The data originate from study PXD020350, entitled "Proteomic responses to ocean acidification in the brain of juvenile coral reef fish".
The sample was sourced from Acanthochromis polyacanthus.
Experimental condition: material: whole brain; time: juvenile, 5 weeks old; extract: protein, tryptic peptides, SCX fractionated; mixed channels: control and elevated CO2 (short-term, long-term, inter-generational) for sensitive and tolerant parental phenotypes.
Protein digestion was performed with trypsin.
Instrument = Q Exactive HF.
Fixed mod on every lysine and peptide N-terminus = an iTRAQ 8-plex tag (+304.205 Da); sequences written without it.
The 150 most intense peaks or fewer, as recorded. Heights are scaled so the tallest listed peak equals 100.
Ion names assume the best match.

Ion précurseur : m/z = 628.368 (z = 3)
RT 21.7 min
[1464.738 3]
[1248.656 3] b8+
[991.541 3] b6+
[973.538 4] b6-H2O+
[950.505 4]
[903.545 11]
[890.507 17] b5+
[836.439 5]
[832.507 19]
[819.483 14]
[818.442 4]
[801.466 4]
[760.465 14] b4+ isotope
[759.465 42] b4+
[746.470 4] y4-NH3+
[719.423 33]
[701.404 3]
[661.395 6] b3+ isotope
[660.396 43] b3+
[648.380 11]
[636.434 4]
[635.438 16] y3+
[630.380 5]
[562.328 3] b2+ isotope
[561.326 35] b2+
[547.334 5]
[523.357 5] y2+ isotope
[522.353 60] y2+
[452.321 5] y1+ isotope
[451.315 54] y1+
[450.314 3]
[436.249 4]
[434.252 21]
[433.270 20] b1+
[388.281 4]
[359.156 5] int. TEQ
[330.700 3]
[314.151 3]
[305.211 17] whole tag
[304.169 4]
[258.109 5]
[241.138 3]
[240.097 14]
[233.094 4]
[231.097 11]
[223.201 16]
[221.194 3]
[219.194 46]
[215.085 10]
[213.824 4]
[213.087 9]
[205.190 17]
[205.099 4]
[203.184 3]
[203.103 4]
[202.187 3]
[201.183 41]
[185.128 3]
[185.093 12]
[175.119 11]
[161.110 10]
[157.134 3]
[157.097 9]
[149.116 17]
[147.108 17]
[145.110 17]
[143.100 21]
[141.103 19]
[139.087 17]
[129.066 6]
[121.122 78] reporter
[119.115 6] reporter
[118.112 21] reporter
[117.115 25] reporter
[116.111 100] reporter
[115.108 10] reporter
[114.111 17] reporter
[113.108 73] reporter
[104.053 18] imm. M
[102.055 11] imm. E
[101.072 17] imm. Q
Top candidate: QQVVMTEQLAK [high, 99%]
Chemical formula: C68[13C]14H143N21[15N]2O24S
Monoisotopic mass: 1882.0807 Da
Species: Acanthochromis polyacanthus
Residues whose order the peaks leave open: E7-Q8